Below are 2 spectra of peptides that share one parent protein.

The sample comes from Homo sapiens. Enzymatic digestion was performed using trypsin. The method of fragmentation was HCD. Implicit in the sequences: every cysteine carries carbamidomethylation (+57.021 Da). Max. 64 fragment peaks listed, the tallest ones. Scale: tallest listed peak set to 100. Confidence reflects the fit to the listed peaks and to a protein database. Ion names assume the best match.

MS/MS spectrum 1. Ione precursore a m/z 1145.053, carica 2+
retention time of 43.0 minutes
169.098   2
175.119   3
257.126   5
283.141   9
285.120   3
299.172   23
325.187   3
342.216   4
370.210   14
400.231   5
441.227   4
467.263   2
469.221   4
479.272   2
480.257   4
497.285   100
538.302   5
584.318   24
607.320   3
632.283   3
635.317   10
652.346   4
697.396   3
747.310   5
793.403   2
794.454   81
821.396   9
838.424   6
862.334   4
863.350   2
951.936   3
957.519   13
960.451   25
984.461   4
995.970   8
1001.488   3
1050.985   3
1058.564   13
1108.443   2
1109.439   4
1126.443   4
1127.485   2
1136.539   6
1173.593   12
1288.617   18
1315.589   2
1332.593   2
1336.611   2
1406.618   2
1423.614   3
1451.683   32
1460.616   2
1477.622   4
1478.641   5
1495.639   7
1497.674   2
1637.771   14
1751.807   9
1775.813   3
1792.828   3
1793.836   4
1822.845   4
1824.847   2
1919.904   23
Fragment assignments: y1+ = 175.12 | y3+ = 400.23 | y4+ = 497.29 | y5+ = 584.32 | y6+ = 697.40 | y7+ = 794.45 | y8+ = 957.52 | y9+ = 1058.56 | y10+ = 1173.59 | y11+ = 1288.62 | y12+ = 1451.68 | y13+ = 1637.77 | y14+ = 1751.81 | y15+ = 1822.85 | y16+ = 1919.90 | y16++ = 960.45 | y17++ = 995.97 | b3+ = 299.17 | b4+ = 370.21 | b5+ = 467.26 | b6+ = 538.30 | b7+ = 652.35 | b8+ = 838.42 | b9+ = 1001.49 | b12+ = 1332.59 | b16+ = 1792.83 | y4-H2O+ = 479.27 | y4-NH3+ = 480.26 | y16-NH3++ = 951.94 | b7-NH3+ = 635.32 | b8-NH3+ = 821.40 | b9-NH3+ = 984.46 | a4+ = 342.22 | precursor-NH3++ = 1136.54 | int. AP = 169.10 | int. GQA = 257.13 | int. PAN = 283.14 | int. PANW = 469.22 | int. PANWY = 632.28 | int. PANWYN[Deamidated] = 747.31 | b16+ M+1 = 1793.84
ID: LGQAPANWYN[Deamidated]DTYPLSPPQR
ID confidence: near certain, 99%

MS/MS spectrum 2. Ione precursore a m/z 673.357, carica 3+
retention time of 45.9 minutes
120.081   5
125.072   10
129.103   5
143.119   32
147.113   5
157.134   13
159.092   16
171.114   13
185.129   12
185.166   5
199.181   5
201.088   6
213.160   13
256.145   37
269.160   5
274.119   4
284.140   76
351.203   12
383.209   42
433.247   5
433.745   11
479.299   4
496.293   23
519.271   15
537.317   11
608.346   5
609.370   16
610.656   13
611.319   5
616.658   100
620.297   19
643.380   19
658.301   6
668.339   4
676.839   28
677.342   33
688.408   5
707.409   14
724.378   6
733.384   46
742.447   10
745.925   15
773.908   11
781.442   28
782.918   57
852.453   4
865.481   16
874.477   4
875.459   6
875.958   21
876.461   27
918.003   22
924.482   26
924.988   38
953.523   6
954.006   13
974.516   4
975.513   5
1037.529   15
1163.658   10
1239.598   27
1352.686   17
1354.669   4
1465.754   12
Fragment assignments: y1+ = 147.11 | y3+ = 351.20 | y4+ = 479.30 | y5+ = 608.35 | y6+ = 707.41 | y8+ = 865.48 | y8++ = 433.25 | y10+ = 1037.53 | y10++ = 519.27 | y12+ = 1239.60 | y12++ = 620.30 | y13+ = 1352.69 | y13++ = 676.84 | y14+ = 1465.75 | y14++ = 733.38 | y15++ = 782.92 | y16++ = 875.96 | y17++ = 924.48 | y17+++ = 616.66 | b2+ = 171.11 | y1-H2O+ = 129.10 | y14-H2O++ = 724.38 | y15-H2O++ = 773.91 | a2+ = 143.12 | int. VPW = 383.21 | int. PWVI = 496.29 | imm F = 120.08 | imm W = 159.09 | y13++ M+1 = 677.34 | y16++ M+1 = 876.46 | y17++ M+1 = 924.99
ID: AVPWVILSDGDGTVEKGFK
ID confidence: near certain, 99%

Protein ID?
Soluble calcium-activated nucleotidase 1 (CANT1, Q8WVQ1).

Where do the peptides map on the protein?
LGQAPANWYNDTYPLSPPQR (79-98), AVPWVILSDGDGTVEKGFK (195-213).

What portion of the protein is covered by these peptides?
39 of 401 residues (10%).